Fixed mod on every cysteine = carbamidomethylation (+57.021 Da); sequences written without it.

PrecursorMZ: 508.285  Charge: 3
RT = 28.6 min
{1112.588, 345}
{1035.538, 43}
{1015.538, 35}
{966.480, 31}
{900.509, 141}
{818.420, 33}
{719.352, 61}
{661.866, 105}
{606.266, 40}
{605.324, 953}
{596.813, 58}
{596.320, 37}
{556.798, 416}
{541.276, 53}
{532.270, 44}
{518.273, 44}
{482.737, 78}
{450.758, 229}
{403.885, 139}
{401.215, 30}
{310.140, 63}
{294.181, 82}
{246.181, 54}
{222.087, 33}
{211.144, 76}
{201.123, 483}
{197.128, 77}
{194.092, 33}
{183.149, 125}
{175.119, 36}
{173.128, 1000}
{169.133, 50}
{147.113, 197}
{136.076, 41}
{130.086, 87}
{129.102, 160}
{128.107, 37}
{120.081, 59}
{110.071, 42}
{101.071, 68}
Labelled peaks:
- 147.11: y1
- 246.18: y2
- 900.51: y8
- 450.76: y8²⁺
- 1015.54: y9
- 1112.59: y10
- 556.80: y10²⁺
- 605.32: y11²⁺
- 403.89: y11³⁺
- 661.87: y12²⁺
- 201.12: b2
- 129.10: y1-H2O
- 130.09: y1-NH3
- 596.32: y11-H2O²⁺
- 596.81: y11-NH3²⁺
- 173.13: a2
- 183.15: internal-LP-CO
- 211.14: internal-LP
- 310.14: internal-PPD
Assignment: TVLPPDGPRLACVK (0.99)
Modified residues: only the fixed ones
Calculated mass: 1521.8337 Da
Matched intensity: 82%
Backbone bonds with an ion: 7 of 13
Order not fixed by the main ion series: T1-V2, G7-C12

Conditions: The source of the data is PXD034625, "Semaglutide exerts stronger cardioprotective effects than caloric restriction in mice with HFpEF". Sample species: Mus musculus. Aged female mice were fed a high-fat diet with angiotensin II infusion to model HFpEF, then treated with semaglutide, vehicle or pair feeding, and compared with chow controls. Left ventricle and plasma proteomes were measured. The sample: material: blood plasma. Peptides were generated by digestion with trypsin. Fragmentation = HCD.